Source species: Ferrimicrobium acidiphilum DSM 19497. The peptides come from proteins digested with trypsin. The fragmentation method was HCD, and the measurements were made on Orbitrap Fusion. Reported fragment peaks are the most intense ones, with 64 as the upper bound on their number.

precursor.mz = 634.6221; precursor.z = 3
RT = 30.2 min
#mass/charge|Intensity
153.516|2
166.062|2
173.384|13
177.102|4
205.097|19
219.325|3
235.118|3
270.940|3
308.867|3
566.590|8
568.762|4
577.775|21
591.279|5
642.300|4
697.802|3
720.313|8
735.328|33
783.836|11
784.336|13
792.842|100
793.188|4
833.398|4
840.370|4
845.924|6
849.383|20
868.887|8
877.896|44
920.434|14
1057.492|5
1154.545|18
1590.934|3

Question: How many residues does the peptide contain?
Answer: 17 residues in total.

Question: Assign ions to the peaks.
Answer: 792.842 y14^2, 877.896 y16^2, 735.328 y13^2, 577.775 y10^2, 849.383 y15^2, 205.097 b2, 1154.545 y10, 920.434 y8, 784.336 y14-NH3^2, 783.836 y14-H2O^2, 720.313 y6, 868.887 y16-H2O^2, 566.590 y15^3, 591.279 y5, 1057.492 y9, 177.102 a2, 840.370 y15-H2O^2, 642.300 y11^2, 833.398 y7, 235.118 internal-PH

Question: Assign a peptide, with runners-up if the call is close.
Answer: FGLN(deam)GEEPHSIEQ(deam)ASER
Chance of being right: 0.99